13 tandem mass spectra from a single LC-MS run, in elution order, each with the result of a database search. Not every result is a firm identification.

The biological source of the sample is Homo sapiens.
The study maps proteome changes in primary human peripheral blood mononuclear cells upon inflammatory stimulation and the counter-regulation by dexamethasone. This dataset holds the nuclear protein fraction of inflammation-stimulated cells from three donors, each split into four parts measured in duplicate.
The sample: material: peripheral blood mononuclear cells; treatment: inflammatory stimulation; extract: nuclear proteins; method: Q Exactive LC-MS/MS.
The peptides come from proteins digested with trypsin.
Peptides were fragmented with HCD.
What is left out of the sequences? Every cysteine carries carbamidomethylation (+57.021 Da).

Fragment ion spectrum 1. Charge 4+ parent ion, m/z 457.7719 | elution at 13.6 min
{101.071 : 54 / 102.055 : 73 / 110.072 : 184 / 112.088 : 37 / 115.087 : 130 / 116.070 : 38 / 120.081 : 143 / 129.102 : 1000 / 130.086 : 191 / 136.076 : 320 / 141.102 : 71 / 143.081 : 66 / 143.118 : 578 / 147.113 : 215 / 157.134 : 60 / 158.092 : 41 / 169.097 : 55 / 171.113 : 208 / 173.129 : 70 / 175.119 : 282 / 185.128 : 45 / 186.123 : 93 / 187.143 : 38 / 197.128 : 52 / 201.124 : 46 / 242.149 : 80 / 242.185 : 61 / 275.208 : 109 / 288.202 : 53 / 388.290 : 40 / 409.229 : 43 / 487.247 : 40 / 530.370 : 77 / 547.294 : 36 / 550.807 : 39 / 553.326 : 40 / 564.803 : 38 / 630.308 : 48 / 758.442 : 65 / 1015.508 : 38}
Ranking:
1. AVAASKERN(deam)GLSLAALKK 0.90
Annotation:
  102.055 immonium E
  112.088 immonium R-NH3
  129.102 y1-H2O
  130.086 y1-NH3
  143.118 a2
  147.113 y1
  171.113 b2
  242.149 b3
  275.208 y2
  388.290 y3
  530.370 y5
  553.326 y16+++
  758.442 y14++

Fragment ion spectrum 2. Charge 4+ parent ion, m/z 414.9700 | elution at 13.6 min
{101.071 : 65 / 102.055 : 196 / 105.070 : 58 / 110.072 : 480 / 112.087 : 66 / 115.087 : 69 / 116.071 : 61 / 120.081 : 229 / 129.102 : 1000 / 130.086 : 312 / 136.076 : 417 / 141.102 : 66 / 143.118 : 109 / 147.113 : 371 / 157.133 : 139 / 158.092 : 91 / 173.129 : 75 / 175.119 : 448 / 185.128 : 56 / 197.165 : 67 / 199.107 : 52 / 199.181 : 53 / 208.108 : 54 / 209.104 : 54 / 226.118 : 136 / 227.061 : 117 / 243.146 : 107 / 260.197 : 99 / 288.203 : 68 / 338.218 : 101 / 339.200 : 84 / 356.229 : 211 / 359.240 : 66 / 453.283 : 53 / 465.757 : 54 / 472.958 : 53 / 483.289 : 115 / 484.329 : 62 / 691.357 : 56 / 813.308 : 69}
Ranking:
1. KNIPEGSHQ(deam)YELLK 0.85
Annotation:
  102.055 immonium E
  110.072 immonium H
  129.102 y1-H2O
  130.086 y1-NH3
  136.076 immonium Y
  147.113 y1
  226.118 b2-NH3
  243.146 b2
  260.197 y2
  338.218 b3-H2O
  339.200 b3-NH3
  356.229 b3
  453.283 b4

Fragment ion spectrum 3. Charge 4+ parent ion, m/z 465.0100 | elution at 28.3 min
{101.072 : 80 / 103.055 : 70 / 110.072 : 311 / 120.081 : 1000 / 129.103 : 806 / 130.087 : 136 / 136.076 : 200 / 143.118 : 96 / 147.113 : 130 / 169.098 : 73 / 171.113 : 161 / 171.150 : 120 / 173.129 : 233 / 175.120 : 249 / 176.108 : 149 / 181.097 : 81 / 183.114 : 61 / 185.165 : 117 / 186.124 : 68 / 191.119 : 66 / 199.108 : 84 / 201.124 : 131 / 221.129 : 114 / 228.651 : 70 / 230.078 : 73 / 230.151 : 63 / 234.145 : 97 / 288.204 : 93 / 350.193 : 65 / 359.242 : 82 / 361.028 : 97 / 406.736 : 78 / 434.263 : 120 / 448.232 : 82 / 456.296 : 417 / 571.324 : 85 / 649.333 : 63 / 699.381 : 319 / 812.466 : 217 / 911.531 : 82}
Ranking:
1. FTKGQSPTVVLGAHSLSK 0.90
Annotation:
  101.072 immonium Q
  110.072 immonium H
  120.081 immonium F
  129.103 y1-H2O
  130.087 y1-NH3
  143.118 int. LG-CO
  147.113 y1
  171.113 int. LG
  173.129 int. TV-CO
  181.097 int. PT-H2O
  183.114 int. TV-H2O
  186.124 int. KG
  199.108 int. PT
  201.124 int. TV
  221.129 a2
  230.151 int. TK
  234.145 y2
  350.193 y7++
  406.736 y8++
  434.263 y4
  571.324 y5
  649.333 b6
  699.381 y7
  812.466 y8
  911.531 y9

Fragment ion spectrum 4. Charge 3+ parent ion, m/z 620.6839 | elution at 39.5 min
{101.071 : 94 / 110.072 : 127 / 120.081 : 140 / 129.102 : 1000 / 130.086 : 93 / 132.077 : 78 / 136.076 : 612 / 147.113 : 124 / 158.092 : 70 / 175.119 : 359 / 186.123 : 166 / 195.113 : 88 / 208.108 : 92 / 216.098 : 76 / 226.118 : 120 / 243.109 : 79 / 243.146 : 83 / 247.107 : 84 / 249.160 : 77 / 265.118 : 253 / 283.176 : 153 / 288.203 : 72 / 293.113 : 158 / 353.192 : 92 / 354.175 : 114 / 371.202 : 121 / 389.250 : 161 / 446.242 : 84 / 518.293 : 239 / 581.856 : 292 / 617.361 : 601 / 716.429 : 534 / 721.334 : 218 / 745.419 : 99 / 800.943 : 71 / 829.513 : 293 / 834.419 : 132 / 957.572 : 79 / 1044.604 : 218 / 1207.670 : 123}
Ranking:
1. KNQPGKYSQLVVETIR 0.99
Annotation:
  101.071 immonium Q
  136.076 immonium Y
  158.092 y1-NH3
  175.119 y1
  186.123 y3-H2O++
  216.098 int. SQ
  226.118 b2-NH3
  243.109 int. NQ
  243.146 b2
  283.176 int. PGK
  288.203 y2
  353.192 b3-H2O
  354.175 b3-NH3
  371.202 b3
  389.250 y3
  446.242 int. PGKY
  518.293 y4
  617.361 y5
  716.429 y6
  745.419 y13++
  800.943 y14-NH3++
  829.513 y7
  957.572 y8
  1044.604 y9
  1207.670 y10

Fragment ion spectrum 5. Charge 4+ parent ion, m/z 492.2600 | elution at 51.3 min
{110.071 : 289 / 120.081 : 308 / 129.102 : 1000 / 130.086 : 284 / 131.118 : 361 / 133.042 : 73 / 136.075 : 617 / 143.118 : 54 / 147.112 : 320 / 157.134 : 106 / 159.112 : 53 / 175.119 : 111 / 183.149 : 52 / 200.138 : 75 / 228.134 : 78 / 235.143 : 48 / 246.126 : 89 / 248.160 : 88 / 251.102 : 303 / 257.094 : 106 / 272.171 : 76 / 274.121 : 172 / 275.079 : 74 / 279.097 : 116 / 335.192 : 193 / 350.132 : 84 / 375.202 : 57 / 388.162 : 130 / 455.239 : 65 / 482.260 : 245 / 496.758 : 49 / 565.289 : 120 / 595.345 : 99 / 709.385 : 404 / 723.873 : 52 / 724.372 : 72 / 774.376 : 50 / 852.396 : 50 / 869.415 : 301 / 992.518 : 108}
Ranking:
1. LKDYAFVHFEDRGAAVK 0.90
Annotation:
  110.071 immonium H
  120.081 immonium F
  129.102 y1-H2O
  130.086 y1-NH3
  136.075 immonium Y
  147.112 y1
  159.112 y3++
  350.132 int. DYA
  455.239 int. AFVH
  496.758 y9++
  565.289 y10++
  723.873 y13++
  724.372 y13++ isotope
  992.518 y9

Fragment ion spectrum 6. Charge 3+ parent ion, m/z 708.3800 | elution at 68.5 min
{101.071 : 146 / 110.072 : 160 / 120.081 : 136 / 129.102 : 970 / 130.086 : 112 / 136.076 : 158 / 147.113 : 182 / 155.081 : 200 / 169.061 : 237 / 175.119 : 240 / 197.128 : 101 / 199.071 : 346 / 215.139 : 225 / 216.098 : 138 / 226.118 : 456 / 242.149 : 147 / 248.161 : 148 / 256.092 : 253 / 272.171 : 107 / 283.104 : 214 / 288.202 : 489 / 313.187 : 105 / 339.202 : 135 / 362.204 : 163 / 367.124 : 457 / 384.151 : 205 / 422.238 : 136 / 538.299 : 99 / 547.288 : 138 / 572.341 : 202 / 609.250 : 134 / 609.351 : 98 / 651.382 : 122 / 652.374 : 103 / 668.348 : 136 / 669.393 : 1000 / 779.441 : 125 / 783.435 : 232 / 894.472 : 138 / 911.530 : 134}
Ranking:
1. (ac)-QGNMTAALQAALKNPPINTK 0.90
Annotation:
  101.071 immonium Q
  129.102 y1-H2O
  130.086 y1-NH3
  147.113 y1
  248.161 y2
  313.187 int. ALQ
  362.204 y3
  422.238 int. NPPI
  572.341 y5
  651.382 y6-H2O
  669.393 y6
  783.435 y7
  911.530 y8

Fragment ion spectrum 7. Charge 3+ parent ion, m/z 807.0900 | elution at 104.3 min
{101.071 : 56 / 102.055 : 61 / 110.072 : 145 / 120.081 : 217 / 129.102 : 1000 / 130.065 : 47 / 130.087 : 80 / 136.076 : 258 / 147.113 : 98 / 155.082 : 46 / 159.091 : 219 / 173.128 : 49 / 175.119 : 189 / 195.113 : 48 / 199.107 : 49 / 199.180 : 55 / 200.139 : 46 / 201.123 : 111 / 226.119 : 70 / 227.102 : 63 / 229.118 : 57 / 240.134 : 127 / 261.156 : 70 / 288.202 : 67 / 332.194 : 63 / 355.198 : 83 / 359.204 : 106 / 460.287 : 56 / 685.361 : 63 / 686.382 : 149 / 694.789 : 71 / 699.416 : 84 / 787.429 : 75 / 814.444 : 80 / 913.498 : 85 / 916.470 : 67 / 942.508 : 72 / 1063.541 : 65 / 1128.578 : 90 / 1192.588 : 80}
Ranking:
1. KLQEVDSLWKEFETPEKANK 0.99
Annotation:
  101.071 immonium Q
  102.055 immonium E
  120.081 immonium F
  129.102 y1-H2O
  130.087 y1-NH3
  147.113 y1
  159.091 immonium W
  261.156 y2
  332.194 y3
  355.198 int. PEK
  460.287 y4
  686.382 y6
  787.429 y7
  913.498 b8
  916.470 y8
  1063.541 y9
  1192.588 y10

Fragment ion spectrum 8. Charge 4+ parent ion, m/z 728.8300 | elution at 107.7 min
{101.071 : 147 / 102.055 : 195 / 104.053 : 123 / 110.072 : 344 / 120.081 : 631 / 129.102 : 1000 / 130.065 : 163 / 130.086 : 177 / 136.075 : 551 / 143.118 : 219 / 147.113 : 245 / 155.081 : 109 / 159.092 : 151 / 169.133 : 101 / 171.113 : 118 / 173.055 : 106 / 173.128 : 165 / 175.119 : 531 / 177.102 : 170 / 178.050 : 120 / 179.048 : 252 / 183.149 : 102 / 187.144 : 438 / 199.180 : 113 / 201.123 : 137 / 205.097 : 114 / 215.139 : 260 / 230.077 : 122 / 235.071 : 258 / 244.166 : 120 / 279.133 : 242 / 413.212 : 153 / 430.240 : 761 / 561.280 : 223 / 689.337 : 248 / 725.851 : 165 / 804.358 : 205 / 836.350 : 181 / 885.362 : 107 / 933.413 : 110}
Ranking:
1. DGDSYRSPWSNKYDPPLEDGAMPSAR picked at isotope +1 0.90
Annotation:
  102.055 immonium E
  104.053 immonium M
  136.075 immonium Y
  159.092 immonium W
  173.055 b2
  175.119 y1
  413.212 y4-NH3
  430.240 y4
  561.280 y5
  689.337 y7
  804.358 y8
  836.350 b14++
  933.413 y9

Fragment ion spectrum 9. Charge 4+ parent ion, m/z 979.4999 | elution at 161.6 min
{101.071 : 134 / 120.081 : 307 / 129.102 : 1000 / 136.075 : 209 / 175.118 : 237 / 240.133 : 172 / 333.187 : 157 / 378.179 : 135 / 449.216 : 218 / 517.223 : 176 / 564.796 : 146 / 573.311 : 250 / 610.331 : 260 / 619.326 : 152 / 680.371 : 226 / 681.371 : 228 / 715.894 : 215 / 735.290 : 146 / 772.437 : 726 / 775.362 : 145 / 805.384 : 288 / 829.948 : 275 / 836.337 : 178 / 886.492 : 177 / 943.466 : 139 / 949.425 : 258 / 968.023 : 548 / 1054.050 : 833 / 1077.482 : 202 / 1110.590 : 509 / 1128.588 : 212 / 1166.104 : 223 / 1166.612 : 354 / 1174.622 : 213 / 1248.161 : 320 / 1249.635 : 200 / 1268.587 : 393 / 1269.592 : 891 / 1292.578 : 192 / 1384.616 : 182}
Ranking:
1. KGTDDSMTLQSQKFQIGDYLDIAITPPNRAPPPSGR 0.99
Annotation:
  101.071 immonium Q
  120.081 immonium F
  136.075 immonium Y
  175.118 y1
  517.223 b5
  564.796 y11-NH3++
  573.311 y11++
  610.331 y6
  680.371 y13++
  681.371 y7
  715.894 y14++
  735.290 b7
  772.437 y15++
  775.362 b14-H2O++
  829.948 y16++
  836.337 b8
  886.492 y17++
  949.425 b9
  968.023 y18++
  1054.050 y20++
  1077.482 b10
  1110.590 y21++
  1128.588 y11-NH3
  1166.104 y22-NH3++
  1166.612 y22-NH3++ isotope
  1174.622 y22++
  1248.161 y23++
  1269.592 b23-H2O++
  1292.578 b12

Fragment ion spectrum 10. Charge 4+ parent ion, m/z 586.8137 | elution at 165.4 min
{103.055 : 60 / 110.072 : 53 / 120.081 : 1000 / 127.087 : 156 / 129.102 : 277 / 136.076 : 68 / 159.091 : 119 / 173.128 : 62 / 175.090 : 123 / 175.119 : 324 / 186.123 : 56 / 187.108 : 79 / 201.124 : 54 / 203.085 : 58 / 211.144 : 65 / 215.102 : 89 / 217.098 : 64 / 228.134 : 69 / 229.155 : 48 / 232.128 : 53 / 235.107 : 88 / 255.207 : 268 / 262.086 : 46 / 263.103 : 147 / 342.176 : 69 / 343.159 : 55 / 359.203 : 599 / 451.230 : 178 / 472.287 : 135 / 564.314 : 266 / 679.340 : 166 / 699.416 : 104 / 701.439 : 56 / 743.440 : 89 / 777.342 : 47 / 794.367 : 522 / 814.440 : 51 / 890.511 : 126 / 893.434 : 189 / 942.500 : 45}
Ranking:
1. FDVQLKDLEKWQN(deam)NLLPSR 0.85
Annotation:
  120.081 immonium F
  159.091 immonium W
  175.119 y1
  187.108 int. DV-CO
  211.144 int. LP
  215.102 int. DV
  228.134 y4-NH3++
  235.107 a2
  263.103 b2
  342.176 y3-NH3
  343.159 int. DVQ
  359.203 y3
  472.287 y4
  699.416 y6
  814.440 y7
  942.500 y8

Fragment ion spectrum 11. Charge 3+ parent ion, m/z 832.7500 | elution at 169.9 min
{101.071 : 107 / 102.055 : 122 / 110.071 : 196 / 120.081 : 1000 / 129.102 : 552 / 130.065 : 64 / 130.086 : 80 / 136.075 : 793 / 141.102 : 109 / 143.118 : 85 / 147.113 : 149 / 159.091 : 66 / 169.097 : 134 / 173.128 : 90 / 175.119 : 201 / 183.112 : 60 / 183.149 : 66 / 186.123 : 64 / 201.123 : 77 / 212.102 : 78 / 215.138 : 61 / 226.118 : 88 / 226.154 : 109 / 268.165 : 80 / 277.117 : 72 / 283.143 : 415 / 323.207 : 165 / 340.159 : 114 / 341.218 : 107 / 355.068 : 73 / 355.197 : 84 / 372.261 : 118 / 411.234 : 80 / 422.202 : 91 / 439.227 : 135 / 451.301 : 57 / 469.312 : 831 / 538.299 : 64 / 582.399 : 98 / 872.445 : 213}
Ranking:
1. YFPAGN(deam)VVNEGFFEENVLPPKK 0.20
2. YFPAGNVVN(deam)EGFFEENVLPPKK 0.20
3. YFPAGNVVNEGFFEEN(deam)VLPPKK 0.15
Same sequence; the site is what is uncertain.
Annotation for the leading candidate:
  102.055 immonium E
  120.081 immonium F
  129.102 y1-H2O
  130.086 y1-NH3
  136.075 immonium Y
  141.102 int. PA-CO
  147.113 y1
  169.097 int. PA
  226.118 int. PAG
  226.154 int. PK
  277.117 int. FE
  283.143 a2
  323.207 int. PPK
  372.261 y3
  451.301 y4-H2O
  469.312 y4
  582.399 y5

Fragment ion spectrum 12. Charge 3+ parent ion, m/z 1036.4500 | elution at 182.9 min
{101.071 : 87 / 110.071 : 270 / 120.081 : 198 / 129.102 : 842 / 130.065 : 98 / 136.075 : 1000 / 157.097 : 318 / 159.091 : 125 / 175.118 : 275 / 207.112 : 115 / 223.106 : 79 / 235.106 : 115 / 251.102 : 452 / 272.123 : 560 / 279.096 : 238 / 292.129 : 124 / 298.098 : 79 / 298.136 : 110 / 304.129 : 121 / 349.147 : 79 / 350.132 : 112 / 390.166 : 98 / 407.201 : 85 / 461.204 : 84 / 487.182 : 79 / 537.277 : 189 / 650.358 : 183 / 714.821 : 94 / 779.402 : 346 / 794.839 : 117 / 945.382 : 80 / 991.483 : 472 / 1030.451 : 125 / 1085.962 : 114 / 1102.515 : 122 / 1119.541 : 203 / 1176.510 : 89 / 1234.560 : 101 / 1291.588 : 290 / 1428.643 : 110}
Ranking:
1. GVDYASYYQGLWDCHGDQPDELSFQR picked at isotope +1 0.90
Annotation:
  101.071 immonium Q
  110.071 immonium H
  120.081 immonium F
  129.102 a2
  136.075 immonium Y
  157.097 b2
  159.091 immonium W
  175.118 y1
  207.112 int. YA-CO
  223.106 int. SY-CO
  235.106 int. YA
  251.102 int. SY
  272.123 b3
  279.096 int. DY
  292.129 int. YQ
  298.098 int. CH
  349.147 int. YQG
  350.132 int. DYA
  537.277 y4
  650.358 y5
  714.821 y12++
  779.402 y6
  794.839 y13++
  991.483 y8
  1030.451 y17++
  1085.962 y18-NH3++
  1102.515 y9-NH3
  1119.541 y9
  1234.560 y10
  1291.588 y11
  1428.643 y12

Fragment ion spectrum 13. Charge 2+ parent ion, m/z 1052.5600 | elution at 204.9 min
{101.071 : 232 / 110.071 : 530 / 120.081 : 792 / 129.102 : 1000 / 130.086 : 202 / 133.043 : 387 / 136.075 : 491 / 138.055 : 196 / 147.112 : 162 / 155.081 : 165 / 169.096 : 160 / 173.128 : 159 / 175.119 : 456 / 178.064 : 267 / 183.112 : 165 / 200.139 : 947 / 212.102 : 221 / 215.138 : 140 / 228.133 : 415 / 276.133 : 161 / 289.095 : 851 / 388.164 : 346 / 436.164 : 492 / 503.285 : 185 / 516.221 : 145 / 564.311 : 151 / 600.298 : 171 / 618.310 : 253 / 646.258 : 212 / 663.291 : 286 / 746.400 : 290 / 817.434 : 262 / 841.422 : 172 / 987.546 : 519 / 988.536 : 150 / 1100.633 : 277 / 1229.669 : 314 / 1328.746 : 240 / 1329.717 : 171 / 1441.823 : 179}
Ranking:
1. NICQFLVEIGLAKDDQLK 0.99
Annotation:
  101.071 immonium Q
  120.081 immonium F
  129.102 y1-H2O
  130.086 y1-NH3
  133.043 immonium C(cam)
  147.112 y1
  200.139 a2
  228.133 b2
  276.133 int. QF
  289.095 int. CQ
  388.164 b3
  436.164 int. CQF
  503.285 y4
  516.221 b4
  600.298 y5-H2O
  618.310 y5
  646.258 b5-NH3
  663.291 b5
  746.400 y6
  817.434 y7
  987.546 y9
  1100.633 y10
  1229.669 y11
  1328.746 y12
  1441.823 y13